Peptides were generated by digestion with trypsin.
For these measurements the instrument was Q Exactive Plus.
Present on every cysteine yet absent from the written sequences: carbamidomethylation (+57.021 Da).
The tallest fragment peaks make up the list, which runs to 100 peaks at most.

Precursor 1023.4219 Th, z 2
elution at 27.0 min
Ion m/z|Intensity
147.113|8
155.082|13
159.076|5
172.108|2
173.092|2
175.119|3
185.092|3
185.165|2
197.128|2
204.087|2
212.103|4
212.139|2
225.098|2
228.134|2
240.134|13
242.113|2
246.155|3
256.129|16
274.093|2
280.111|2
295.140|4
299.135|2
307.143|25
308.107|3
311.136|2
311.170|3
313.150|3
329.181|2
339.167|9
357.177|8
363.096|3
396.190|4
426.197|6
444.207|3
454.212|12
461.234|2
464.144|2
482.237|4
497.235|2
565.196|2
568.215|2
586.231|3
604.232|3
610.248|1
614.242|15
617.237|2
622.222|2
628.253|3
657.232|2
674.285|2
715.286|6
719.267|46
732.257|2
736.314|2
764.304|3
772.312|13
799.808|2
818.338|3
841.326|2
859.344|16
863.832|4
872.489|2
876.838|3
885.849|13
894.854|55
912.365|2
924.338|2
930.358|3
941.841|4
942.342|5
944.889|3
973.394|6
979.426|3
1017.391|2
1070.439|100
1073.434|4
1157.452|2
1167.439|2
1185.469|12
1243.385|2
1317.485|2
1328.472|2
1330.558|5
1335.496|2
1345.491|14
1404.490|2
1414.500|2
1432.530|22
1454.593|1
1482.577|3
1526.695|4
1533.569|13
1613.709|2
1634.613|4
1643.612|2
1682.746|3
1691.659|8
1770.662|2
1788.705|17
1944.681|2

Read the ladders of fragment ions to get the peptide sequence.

The precursor, m/z 1023.4219 with charge state 2+, has neutral mass 2044.829 Da.

y ions read from the C-terminal end; the starting point is water plus a proton (19.018):
y1 147.113: +128.095 = K
y2 307.143: +160.030 = C(+57.02)
y3 454.212: +147.069 = F
y4 614.242: +160.030 = C(+57.02)
y5 715.286: +101.044 = T
y6 772.312: +57.026 = G
y7 859.344: +87.032 = S
y8 973.394: +114.050 = N
y9 1070.439: +97.045 = P
y10 1185.469: +115.030 = D
y11 1345.491: +160.022 = C(+57.02)
y12 1432.530: +87.039 = S
y13 1533.569: +101.039 = T
y14 1634.613: +101.044 = T
y16 1788.705: +154.092 = possibly G + P (order not shown)
The whole peptide (MH+) lies 257.13 above the last y ion, matching possibly A + W, or E + K, or R + T (order not shown)

These singly charged ions give only part of the sequence: (257.13 Da)(154.092 Da)TTSCDPNSGTCFCK.

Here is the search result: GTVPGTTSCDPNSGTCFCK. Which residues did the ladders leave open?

The gap of 257.13 is GTV, calculated 257.138.
The gap of 154.092 is PG, calculated 154.074.
The peptide's calculated mass is 2044.829 Da.

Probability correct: 99%
Peak labels: y1 = 147.113, int. PG = 155.082, b2 = 159.076, int. VP = 197.128, int. PN = 212.103, b3-18 = 240.134, int. PGT = 256.129, int. CF-28 = 280.111, int. PNS = 299.135, y2 = 307.143, int. CF = 308.107, int. PGTT = 357.177, int. SCD = 363.096, int. PGTTS = 444.207, y3 = 454.212, int. TSCD = 464.144, y4 = 614.242, int. PNSGTC = 617.237, y5 = 715.286, y6 = 772.312, y7-18 = 841.326, y7 = 859.344, y16-18^2 = 885.849, y16^2 = 894.854, y8 = 973.394, y9 = 1070.439, y10 = 1185.469, y11-17 = 1328.472, y11 = 1345.491, y12 = 1432.530, y13 = 1533.569, y14 = 1634.613, y15 = 1691.659, y16 = 1788.705